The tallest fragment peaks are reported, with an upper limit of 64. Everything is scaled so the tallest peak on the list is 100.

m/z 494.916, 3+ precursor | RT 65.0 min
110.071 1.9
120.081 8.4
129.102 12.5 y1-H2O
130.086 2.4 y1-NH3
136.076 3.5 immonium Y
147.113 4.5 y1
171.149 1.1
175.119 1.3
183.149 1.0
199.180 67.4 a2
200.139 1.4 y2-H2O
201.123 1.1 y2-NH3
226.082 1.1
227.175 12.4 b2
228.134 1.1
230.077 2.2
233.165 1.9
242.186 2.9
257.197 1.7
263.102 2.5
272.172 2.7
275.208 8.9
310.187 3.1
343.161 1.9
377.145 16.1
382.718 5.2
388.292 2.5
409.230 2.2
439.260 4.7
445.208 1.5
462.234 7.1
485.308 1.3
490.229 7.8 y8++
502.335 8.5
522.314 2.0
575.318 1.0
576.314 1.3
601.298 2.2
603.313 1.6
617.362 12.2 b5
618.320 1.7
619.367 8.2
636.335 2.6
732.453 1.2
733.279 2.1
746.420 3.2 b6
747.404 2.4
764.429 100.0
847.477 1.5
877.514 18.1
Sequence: LLYNLEMEQMAK - fairly high, 90%
Molecular formula: C65H107N15O20S2
Monoisotopic mass: 1481.7258 Da
Share of listed intensity explained: 35%
Measured neutral mass: 1481.726 Da
Stretches of unproven order: Y3-N4, M7-A11

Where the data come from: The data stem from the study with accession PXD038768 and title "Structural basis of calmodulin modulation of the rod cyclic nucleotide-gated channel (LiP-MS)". In terms of species, the sample is from Bos taurus. Limited proteolysis coupled to mass spectrometry (LiP-MS) was used to map structural changes in the rod cyclic nucleotide-gated channel when it binds calmodulin, directly in native bovine rod outer segment membranes. Membrane suspensions were incubated with increasing amounts of calmodulin (0-3 ug) and briefly digested with proteinase K (LiP), or mock-treated with water as trypsin-only controls, in quadruplicates. Conditions of this sample: material: rod outer segment membranes. Digestion enzyme: trypsin. Instrument and fragmentation method: Orbitrap Exploris 480, HCD.